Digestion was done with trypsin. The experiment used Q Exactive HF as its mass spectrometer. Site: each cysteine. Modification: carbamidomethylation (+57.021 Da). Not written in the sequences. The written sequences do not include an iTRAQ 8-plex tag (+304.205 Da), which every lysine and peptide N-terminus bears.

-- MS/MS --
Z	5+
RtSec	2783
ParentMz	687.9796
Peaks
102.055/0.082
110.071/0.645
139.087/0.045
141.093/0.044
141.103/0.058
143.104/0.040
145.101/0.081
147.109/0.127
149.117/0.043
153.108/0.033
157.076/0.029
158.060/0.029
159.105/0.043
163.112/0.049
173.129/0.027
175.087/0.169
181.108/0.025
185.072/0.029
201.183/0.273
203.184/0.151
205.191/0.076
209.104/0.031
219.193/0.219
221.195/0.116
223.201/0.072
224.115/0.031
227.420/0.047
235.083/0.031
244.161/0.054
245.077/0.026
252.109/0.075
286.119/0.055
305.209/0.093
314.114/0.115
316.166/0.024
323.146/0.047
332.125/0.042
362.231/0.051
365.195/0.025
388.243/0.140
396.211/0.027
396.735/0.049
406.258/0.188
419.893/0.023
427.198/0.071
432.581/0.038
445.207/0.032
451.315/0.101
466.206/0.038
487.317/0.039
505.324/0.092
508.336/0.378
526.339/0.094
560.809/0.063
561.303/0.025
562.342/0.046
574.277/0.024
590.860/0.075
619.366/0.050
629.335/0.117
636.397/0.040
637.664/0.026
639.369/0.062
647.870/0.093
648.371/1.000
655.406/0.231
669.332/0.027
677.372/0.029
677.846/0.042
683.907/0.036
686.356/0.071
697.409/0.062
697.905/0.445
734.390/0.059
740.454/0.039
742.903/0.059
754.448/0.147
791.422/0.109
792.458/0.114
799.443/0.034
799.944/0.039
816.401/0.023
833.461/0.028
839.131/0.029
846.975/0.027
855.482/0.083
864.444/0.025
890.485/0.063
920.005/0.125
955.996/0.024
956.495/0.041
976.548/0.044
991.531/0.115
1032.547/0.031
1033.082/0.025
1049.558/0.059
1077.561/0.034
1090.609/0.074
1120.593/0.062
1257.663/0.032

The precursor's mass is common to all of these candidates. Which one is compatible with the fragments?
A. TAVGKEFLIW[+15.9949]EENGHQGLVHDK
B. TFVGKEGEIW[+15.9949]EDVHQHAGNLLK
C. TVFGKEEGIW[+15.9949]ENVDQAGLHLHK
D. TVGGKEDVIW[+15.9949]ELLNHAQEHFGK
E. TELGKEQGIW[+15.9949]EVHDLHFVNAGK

D = TVGGKEDVIW[+15.9949]ELLNHAQEHFGK.

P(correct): 0.90
Fragment annotation: imm. E 102.055 | imm. H 110.071 | int. HA-CO 181.108 | int. HA 209.104 | int. NH-CO 224.115 | int. ED 245.077 | int. NH 252.109 | intact tag 305.209 | int. W[+15.9949]E-H2O 314.114 | int. IW[+15.9949] 316.166 | int. NHA 323.146 | int. W[+15.9949]E 332.125 | y4^2 396.735 | b1 406.258 | y8^3 419.893 | int. IW[+15.9949]E-H2O 427.198 | int. IW[+15.9949]E 445.207 | y1 451.315 | b2-H2O 487.317 | b2 505.324 | y2 508.336 | b5^2 526.339 | y7^2 560.809 | b3 562.342 | b6^2 590.860 | b4 619.366 | y8^2 629.335 | b7-H2O^2 639.369 | b7^2 648.371 | y3 655.406 | int. KED 677.372 | y9-NH3^2 677.846 | y9^2 686.356 | b8^2 697.905 | y10-NH3^2 734.390 | y10^2 742.903 | b9^2 754.448 | y4 792.458 | y11^2 799.443 | y11^2+i 799.944 | b17^3 839.131 | b10-NH3^2 846.975 | b10^2 855.482 | b11^2 920.005 | y13-H2O^2 955.996 | y13-NH3^2 956.495 | b12^2 976.548 | y6-NH3 1032.547 | b13^2 1033.082 | y6 1049.558 | y7 1120.593 | y8 1257.663